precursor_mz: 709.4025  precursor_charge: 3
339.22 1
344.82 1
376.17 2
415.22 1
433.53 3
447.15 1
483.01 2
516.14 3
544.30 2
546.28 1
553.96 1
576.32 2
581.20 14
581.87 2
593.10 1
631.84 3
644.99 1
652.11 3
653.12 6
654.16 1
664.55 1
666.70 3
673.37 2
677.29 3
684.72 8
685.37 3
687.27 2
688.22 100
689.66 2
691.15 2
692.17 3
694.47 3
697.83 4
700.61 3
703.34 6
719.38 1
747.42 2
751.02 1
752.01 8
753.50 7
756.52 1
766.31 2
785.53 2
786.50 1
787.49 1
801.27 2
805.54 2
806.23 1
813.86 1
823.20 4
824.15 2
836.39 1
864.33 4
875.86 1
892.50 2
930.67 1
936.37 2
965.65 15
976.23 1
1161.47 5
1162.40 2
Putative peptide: [+229.1629]-IYSGTLTPQLAVHNINR
Match probability: 0.99
Modifications: a TMT 6/10/11-plex tag on the N-terminus
Molecular formula: C92[13C]4H157N26[15N]O27
Calculated mass: 2125.1847 Da
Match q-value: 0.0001
Source protein: Ribosome-releasing factor 2, mitochondrial (Gfm2, Q8R2Q4)
Organism: Mus musculus
Precursor neutral mass: 2125.186 Da
Order taken from the database: I1-L6, P8-L10, N14-R17
Annotation: y12++ or b11++ 688.22, b7 965.65, y10++ 581.20, y6 752.01, precursor-H2O+++ 703.34, y5 653.12, y10 1161.47, y7 823.20, b6 864.33, y4 516.14, y11++ 631.84, y7 13C 824.15, y10 13C 1162.40, y5 13C 654.16

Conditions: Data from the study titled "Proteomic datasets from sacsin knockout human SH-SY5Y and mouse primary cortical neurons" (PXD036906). The sample is from Mus musculus. The proteins had been digested by trypsin. Fragmentation mode: CID. Fragment masses are of low resolution, good to about 0.5 m/z.